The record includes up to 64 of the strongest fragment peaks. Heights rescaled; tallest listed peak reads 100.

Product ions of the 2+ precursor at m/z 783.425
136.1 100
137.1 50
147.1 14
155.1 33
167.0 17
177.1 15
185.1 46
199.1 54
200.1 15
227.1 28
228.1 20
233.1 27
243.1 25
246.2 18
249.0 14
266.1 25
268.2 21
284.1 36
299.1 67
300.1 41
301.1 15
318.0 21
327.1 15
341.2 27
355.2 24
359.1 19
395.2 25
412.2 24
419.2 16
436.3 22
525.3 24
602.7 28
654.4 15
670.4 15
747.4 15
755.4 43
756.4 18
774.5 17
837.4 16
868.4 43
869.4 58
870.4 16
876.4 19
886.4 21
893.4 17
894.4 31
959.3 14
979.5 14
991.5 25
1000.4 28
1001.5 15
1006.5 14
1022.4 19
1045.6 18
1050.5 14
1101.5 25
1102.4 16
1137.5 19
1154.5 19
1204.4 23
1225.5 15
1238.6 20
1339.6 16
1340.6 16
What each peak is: 136.1 is Imm-Y, 199.1 is a2, 155.1 is y1, 227.1 is b2, 341.2 is b3, 991.5 is y8, 395.2 is b4-NH3, 412.2 is b4, 268.2 is y2, 1154.5 is y9, 1137.5 is y9-NH3, 876.4 is y7, 774.5 is precursor-H2O++, 1339.6 is y11, 1340.6 is y11 13C, 670.4 is y11++, 747.4 is y6, 1225.5 is y10
Suggested sequence: LLNAYDEHQTLLK(+8)
Est. probability: 99%
Alternative assignments: none
Formula: C64[13C]6H112N16[15N]2O22; Intensity explained: 30%; Bonds covered: 8 of 12; Protein: Pre-mRNA-processing factor 39 (PRPF39, Q86UA1); Protein positions: 587-599; Species: Homo sapiens; Order taken from the database: H8-L11

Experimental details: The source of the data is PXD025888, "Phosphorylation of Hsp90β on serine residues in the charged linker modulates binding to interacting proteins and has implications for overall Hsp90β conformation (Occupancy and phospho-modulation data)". Organism(s): Homo sapiens. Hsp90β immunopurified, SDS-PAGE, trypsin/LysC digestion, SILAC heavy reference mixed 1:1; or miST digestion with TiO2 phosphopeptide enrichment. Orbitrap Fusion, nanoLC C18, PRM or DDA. Mass spectrometer used: Orbitrap Fusion. Expect fragment mass errors of up to 0.5 m/z.